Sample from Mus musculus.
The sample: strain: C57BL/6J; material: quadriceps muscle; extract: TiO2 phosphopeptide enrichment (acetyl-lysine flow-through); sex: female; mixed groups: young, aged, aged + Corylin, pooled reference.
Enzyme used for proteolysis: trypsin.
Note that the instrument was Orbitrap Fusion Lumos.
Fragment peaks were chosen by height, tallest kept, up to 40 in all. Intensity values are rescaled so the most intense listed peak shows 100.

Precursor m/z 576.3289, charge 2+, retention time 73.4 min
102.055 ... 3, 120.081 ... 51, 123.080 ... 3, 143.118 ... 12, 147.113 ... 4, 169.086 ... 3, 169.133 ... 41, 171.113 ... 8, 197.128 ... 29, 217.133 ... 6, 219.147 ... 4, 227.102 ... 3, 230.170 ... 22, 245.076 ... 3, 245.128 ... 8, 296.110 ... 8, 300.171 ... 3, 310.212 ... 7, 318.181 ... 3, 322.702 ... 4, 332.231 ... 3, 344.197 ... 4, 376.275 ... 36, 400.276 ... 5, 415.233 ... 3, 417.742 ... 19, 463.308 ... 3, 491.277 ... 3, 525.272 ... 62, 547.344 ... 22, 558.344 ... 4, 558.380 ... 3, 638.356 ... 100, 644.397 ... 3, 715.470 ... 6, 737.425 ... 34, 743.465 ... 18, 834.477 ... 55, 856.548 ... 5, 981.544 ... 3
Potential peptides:
1) GIFPVLC(+45.99)K(+229.16) | high, 99%
Chemical formula: C51[13C]4H91N10[15N]O11S2; Calculated mass: 1150.6445 Da; Precursor mass error: -1.1 ppm; Bonds covered: 6 of 7; Observed mass: 1150.643 Da
Peak identities:
120.081 immonium F
143.118 a2
169.133 internal-PV-CO
171.113 b2
197.128 internal-PV
217.133 internal-FP-CO
230.170 intact tag
245.128 internal-FP
300.171 b3-H2O
310.212 internal-PVL
318.181 b3
344.197 internal-FPV
376.275 y1
415.233 b4
417.742 y5 2+
491.277 y6 2+
525.272 y2
638.356 y3
737.425 y4
834.477 y5
981.544 y6